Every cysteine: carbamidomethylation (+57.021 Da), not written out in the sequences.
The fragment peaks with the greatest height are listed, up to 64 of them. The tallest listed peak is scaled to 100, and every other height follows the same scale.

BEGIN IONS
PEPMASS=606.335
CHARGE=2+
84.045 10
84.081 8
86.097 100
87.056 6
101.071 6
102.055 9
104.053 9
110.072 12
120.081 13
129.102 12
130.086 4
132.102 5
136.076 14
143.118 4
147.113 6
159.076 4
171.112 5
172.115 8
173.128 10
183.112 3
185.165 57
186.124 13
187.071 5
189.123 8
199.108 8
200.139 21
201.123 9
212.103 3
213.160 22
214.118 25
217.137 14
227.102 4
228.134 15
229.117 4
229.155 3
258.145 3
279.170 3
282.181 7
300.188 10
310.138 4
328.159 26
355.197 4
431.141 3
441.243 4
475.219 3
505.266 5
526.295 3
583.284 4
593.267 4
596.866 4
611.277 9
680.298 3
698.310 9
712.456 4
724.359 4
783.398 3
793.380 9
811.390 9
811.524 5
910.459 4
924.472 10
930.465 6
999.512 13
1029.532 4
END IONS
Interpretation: VISLSGEHSIIG (55%)
Fragment matches: 84.05 is immonium E-H2O; 86.10 is immonium L/I; 102.06 is immonium E; 110.07 is immonium H; 171.11 is y2-H2O; 185.17 is a2; 189.12 is y2; 213.16 is b2; 258.15 is int LSG; 282.18 is b3-H2O; 300.19 is b3; 526.30 is y5; 910.46 is b9; 999.51 is y10

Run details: Species: Mus musculus. Sample details: strain: NOD; material: pancreatic islets. Proteolytic enzyme: trypsin. Spectra from timsTOF. Note that fragments of known charge are reported as if singly charged.